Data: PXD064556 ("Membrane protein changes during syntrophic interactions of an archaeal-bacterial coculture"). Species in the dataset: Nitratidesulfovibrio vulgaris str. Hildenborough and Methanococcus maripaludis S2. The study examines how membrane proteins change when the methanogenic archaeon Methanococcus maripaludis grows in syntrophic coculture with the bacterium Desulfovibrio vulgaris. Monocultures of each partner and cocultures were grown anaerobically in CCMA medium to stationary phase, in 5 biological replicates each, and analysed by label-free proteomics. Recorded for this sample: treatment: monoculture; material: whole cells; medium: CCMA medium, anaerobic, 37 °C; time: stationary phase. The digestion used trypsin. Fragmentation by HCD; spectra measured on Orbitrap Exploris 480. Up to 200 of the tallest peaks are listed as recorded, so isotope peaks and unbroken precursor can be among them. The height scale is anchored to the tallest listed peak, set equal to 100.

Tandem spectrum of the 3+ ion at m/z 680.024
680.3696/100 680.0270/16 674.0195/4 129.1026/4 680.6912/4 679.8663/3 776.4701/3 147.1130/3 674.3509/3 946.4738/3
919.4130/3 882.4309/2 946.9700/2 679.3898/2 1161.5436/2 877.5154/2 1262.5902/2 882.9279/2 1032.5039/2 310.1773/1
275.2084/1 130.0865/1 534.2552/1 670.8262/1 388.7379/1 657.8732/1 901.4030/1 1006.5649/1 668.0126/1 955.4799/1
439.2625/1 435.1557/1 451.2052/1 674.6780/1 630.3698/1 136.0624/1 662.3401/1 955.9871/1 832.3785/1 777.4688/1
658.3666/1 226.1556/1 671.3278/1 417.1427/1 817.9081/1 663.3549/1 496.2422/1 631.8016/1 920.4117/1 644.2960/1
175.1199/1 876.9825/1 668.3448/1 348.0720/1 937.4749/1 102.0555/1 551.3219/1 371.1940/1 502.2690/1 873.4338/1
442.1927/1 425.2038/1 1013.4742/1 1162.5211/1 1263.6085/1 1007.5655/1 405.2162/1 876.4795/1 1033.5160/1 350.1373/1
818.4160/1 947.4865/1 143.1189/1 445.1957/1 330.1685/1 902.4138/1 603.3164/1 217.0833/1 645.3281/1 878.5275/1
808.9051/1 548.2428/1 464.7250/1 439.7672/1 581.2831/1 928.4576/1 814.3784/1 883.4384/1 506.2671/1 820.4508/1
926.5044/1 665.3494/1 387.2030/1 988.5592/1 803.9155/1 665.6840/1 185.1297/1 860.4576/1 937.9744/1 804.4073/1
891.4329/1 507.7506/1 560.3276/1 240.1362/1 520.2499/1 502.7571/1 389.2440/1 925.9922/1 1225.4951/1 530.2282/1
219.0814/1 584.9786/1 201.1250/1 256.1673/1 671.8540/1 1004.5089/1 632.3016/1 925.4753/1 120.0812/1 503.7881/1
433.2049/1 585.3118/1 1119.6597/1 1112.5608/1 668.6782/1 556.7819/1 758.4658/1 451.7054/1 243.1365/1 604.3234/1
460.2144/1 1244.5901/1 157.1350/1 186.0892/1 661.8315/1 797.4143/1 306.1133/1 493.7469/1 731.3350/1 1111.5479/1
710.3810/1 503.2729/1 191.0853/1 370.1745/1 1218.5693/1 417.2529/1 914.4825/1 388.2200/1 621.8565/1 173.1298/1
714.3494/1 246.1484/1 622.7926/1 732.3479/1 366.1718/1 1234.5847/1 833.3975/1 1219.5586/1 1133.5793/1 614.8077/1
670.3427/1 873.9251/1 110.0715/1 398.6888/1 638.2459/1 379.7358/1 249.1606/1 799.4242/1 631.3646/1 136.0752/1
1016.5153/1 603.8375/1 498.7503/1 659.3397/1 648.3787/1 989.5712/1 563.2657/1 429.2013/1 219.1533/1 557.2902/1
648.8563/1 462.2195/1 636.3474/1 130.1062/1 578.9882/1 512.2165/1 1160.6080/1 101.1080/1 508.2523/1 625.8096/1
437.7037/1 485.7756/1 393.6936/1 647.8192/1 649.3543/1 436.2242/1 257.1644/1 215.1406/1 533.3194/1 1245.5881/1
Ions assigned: precursor^3 (680.03) | precursor-18^3 (674.02) | y1-18 (129.10) | y6 (776.47) | y1 (147.11) | precursor-18^3 13C (674.35) | b17^2 (946.47) | b9 (919.41) | b16^2 (882.43) | b17^2 13C (946.97) | b11 (1161.54) | y7 (877.52) | b12 (1262.59) | b16^2 13C (882.93) | b10 (1032.50) | y2 (275.21) | y1-17 (130.09) | y6^2 (388.74) | b9-18 (901.40) | y8 (1006.56) | y7^2 (439.26) | b9-18^2 (451.21) | b8 (832.38) | y6 13C (777.47) | int PK (226.16) | b15^2 (817.91) | b12^2 (631.80) | b9 13C (920.41) | b6 (644.30) | b17-18^2 (937.47) | imm. E (102.06) | y4 (551.32) | int PKFE (502.27) | b16-18^2 (873.43) | y8 13C (1007.57) | int KFE (405.22) | b10 13C (1033.52) | b15^2 13C (818.42) | a2 (143.12) | int SLE (330.17) | b9-18 13C (902.41) | b15-18^2 (808.91) | y7^2 13C (439.77) | b11^2 (581.28) | b8-18 (814.38) | int KFE-18 (387.20) | y8-18 (988.56) | b17-18^2 13C (937.97) | b10-18^2 (507.75) | y9^2 (560.33) | y15^3 (584.98) | int SL (201.13) | a10 (1004.51) | b12^2 13C (632.30) | y16-18^2 (925.48) | imm. F (120.08) | y8^2 (503.79) | y15^3 13C (585.31) | y9 (1119.66) | y6-18 (758.47) | b9-18^2 13C (451.71) | int LE (243.14) | b9^2 (460.21) | b12-18 (1244.59) | b7 (731.34) | int PKFE 13C (503.27) | int SL-28 (173.13) | b12-18^2 (622.79) | b7^2 (366.17) | y6-18^2 (379.74) | y10^2 (603.84) | y8-18 13C (989.57) | y1-18 13C (130.11) | imm. K (101.11) | b10-18^2 13C (508.25) | int LE-28 (215.14) | y4-18 (533.32) | b12-18 13C (1245.59)
Peptide: GIDRSDSTSLETPKFEKK
Assignment confidence: almost certain, 99%
Mods: none; Monoisotopic mass: 2037.0378 Da; Intensity explained: 34%; Cleavages seen: 12 of 17; Organism: Methanococcus maripaludis; Measured neutral mass: 2037.050 Da; Residues whose order the peaks leave open: G1-D3, R4-D6, P13-K14